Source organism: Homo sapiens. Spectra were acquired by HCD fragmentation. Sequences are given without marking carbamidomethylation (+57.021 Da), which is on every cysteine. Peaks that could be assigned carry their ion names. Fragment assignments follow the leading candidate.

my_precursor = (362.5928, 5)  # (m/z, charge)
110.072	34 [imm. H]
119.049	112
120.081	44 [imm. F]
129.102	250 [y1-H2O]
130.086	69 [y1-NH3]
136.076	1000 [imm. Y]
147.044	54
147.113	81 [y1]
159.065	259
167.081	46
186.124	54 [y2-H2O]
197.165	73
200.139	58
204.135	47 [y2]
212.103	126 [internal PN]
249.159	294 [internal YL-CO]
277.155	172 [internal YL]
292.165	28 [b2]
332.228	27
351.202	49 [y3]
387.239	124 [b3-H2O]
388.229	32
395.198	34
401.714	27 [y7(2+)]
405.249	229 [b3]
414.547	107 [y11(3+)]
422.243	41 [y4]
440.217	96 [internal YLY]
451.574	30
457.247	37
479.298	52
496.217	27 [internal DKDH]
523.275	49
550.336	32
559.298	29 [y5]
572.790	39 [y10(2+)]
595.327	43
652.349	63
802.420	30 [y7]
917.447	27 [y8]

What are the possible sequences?
1. KYLYPNIDKDHAFGK, 99%